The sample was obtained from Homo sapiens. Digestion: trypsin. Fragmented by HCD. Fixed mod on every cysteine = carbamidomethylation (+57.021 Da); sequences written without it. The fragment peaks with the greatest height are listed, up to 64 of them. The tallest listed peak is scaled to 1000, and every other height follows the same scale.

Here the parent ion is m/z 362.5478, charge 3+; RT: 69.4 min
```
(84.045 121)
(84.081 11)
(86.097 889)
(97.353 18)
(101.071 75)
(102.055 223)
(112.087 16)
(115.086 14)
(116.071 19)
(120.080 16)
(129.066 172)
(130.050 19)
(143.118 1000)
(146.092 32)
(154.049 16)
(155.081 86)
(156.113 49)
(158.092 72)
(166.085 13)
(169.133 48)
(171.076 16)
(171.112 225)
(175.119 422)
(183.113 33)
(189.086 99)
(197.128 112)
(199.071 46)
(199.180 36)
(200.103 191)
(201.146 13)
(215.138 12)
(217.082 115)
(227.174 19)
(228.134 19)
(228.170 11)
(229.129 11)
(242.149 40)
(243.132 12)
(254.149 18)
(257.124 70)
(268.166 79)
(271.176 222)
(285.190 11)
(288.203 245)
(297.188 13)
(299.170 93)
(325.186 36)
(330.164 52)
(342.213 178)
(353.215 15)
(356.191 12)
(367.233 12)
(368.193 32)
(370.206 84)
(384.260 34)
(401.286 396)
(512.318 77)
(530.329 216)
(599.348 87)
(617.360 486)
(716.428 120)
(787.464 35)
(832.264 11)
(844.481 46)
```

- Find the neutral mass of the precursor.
  1084.622 Da. Working: subtract the proton mass 1.00728 from the m/z, then multiply by 3.

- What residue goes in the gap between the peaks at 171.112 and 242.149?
  The distance between the peaks is 71.037, which fits the residue mass of alanine (A), 71.037.

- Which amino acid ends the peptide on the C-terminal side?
  Arginine (R).

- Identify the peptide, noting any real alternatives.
  GLAGAVSELLR (confidence 99%)

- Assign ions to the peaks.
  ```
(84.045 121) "immonium E-18"
(84.081 11) "n/a"
(86.097 889) "immonium L/I"
(97.353 18) "n/a"
(101.071 75) "internal AG-28"
(102.055 223) "immonium E"
(112.087 16) "immonium R-17"
(115.086 14) "n/a"
(116.071 19) "n/a"
(120.080 16) "n/a"
(129.066 172) "internal AG"
(130.050 19) "n/a"
(143.118 1000) "a(2)"
(146.092 32) "n/a"
(154.049 16) "n/a"
(155.081 86) "n/a"
(156.113 49) "n/a"
(158.092 72) "y(1)-17"
(166.085 13) "n/a"
(169.133 48) "n/a"
(171.076 16) "n/a"
(171.112 225) "b(2)"
(175.119 422) "y(1)"
(183.113 33) "n/a"
(189.086 99) "internal SE-28"
(197.128 112) "n/a"
(199.071 46) "internal SE-18"
(199.180 36) "internal LL-28"
(200.103 191) "internal AGA"
(201.146 13) "y(3)^2"
(215.138 12) "internal EL-28"
(217.082 115) "internal SE"
(227.174 19) "internal LL"
(228.134 19) "internal GAV"
(228.170 11) "n/a"
(229.129 11) "n/a"
(242.149 40) "b(3)"
(243.132 12) "internal EL"
(254.149 18) "n/a"
(257.124 70) "n/a"
(268.166 79) "n/a"
(271.176 222) "y(2)-17"
(285.190 11) "n/a"
(288.203 245) "y(2)"
(297.188 13) "n/a"
(299.170 93) "b(4)"
(325.186 36) "n/a"
(330.164 52) "internal SEL"
(342.213 178) "a(5)"
(353.215 15) "n/a"
(356.191 12) "n/a"
(367.233 12) "n/a"
(368.193 32) "n/a"
(370.206 84) "b(5)"
(384.260 34) "y(3)-17"
(401.286 396) "y(3)"
(512.318 77) "y(4)-18"
(530.329 216) "y(4)"
(599.348 87) "y(5)-18"
(617.360 486) "y(5)"
(716.428 120) "y(6)"
(787.464 35) "y(7)"
(832.264 11) "n/a"
(844.481 46) "y(8)"
```

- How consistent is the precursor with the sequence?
  Using the theoretical m/z of 362.5486, one obtains an error of -2.3 ppm.